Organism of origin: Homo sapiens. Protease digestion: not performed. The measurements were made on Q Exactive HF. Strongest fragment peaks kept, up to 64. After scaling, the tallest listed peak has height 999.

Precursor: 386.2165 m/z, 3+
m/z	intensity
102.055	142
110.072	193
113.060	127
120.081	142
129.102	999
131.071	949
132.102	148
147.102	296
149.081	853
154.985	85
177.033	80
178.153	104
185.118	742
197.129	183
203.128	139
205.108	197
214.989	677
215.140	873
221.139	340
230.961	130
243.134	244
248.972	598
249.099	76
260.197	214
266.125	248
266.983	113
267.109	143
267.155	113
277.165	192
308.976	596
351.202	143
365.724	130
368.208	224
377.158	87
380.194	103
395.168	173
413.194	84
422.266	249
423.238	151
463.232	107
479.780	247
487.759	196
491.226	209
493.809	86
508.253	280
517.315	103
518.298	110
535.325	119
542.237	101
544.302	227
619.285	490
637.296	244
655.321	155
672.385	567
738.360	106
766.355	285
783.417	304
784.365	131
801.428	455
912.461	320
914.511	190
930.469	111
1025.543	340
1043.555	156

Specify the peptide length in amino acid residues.
Number of residues: 9.

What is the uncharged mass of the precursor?
A neutral mass of 1155.628 Da follows from (m/z − 1.00728) × 3.

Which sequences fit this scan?
LELEHQFKL (confident, 99%)

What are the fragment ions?
E immonium: 102.055
H immonium: 110.072
F immonium: 120.081
y1: 132.102
a2: 215.140
b2: 243.134
y2: 260.197
EHQ-H2O internal: 377.158
LEH internal: 380.194
EHQ internal: 395.168
HQF internal: 413.194
LEHQ internal: 508.253
y4-H2O: 517.315
y4-NH3: 518.298
y4: 535.325
EHQF internal: 542.237
y5: 672.385
y6-H2O: 783.417
y6: 801.428
y7: 914.511
b8: 1025.543
y8: 1043.555

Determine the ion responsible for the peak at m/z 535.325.
The ion y4 gives the peak at m/z 535.325; it corresponds to the last 4 residues (QFKL), charge 1+.

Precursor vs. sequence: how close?
Error -1.0 ppm vs. calculated m/z 386.2169.

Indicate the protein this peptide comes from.
Motor neuron and pancreas homeobox protein 1 (MNX1, P50219), residues 254 to 262.

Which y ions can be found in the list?
y1, y2, y4, y5, y6, y7 and y8.